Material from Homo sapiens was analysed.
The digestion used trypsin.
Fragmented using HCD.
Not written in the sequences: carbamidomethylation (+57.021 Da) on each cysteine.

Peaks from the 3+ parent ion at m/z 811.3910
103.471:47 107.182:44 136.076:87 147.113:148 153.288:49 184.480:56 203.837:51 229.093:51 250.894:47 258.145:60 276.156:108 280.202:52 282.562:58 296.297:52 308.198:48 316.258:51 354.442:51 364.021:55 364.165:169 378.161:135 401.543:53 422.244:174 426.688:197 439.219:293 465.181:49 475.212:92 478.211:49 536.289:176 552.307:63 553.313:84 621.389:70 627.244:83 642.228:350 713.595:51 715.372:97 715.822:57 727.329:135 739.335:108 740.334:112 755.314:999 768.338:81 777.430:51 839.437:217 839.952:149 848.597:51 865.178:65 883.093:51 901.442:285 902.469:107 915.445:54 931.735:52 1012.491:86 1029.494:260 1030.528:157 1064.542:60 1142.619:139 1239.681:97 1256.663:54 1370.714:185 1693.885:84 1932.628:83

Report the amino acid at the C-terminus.
Lysine, symbol K.

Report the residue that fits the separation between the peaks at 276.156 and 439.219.
The spacing comes out at 163.063. That corresponds to tyrosine (Y), residue mass 163.063.

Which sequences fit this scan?
M(ox)DHQNIPPLNNLQWYIYEK [0.99]

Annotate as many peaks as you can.
147.113 y1; 276.156 y2; 439.219 y3; 552.307 y4; 715.372 y5; 901.442 y6; 839.437 y13²⁺; 642.228 b5; 755.314 b6; 378.161 b6²⁺; 426.688 b7²⁺; 475.212 b8²⁺; 258.145 y2-H2O; 229.093 internal NN; 308.198 internal IPP; 422.244 internal NIPP; 478.211 internal QWY; 136.076 immonium Y

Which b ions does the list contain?
b5, b6, b7 and b8.

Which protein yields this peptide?
Gastrokine-2 (GKN2, Q86XP6), residues 86 to 104.

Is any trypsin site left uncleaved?
None were missed.

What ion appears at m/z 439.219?
Assignment for m/z 439.219: y3, i.e. the last 3 residues (YEK), charge 1+.